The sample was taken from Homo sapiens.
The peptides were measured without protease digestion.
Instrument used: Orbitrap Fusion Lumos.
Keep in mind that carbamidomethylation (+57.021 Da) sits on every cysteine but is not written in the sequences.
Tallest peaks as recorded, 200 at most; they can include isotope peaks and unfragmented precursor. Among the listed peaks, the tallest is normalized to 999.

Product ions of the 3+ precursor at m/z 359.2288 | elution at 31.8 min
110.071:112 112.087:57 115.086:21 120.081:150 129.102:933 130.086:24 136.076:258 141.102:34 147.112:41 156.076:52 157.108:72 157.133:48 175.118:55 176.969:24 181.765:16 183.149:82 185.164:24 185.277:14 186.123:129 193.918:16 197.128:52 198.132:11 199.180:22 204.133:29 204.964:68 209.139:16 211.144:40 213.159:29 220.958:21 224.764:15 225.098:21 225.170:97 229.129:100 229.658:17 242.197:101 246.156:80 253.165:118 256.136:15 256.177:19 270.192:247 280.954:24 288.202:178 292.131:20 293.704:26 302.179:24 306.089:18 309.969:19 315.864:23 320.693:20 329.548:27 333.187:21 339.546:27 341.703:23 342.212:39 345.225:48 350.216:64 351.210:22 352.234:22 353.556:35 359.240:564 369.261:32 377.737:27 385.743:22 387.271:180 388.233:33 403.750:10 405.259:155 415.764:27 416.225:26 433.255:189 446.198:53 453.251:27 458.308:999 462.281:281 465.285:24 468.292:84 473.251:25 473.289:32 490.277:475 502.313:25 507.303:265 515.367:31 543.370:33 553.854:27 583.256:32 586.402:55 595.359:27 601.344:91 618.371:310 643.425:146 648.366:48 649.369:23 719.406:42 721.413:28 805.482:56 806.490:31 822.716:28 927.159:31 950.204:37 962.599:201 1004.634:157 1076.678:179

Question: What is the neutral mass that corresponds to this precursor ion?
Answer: The calculation (m/z − 1.00728) × 3 returns 1074.665 Da.

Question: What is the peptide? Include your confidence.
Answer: RLYGKVLRA 99%

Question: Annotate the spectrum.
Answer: R-NH3 immonium at 112.087, Y immonium at 136.076, int. VL-CO at 185.164, int. GK at 186.123, int. VL at 213.159, y2-NH3 at 229.129, y4²⁺ at 229.658, a2 at 242.197, y2 at 246.156, b2-NH3 at 253.165, b2 at 270.192, y5²⁺ at 293.704, y3-NH3 at 342.212, b6-H2O²⁺ at 350.216, parent-NH3³⁺ at 353.556, int. VLR at 369.261, y7²⁺ at 403.750, a3 at 405.259, b7²⁺ at 415.764, b3-NH3 at 416.225, b3 at 433.255, y4 at 458.308, a4 at 462.281, b4-NH3 at 473.251, b4 at 490.277, y5 at 586.402, b5-NH3 at 601.344, b5 at 618.371, y6 at 643.425

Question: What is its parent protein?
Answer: Polypyrimidine tract-binding protein 3 (PTBP3, O95758), residues 419 to 427.

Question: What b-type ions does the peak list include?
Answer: b2, b3, b4, b5 and b7.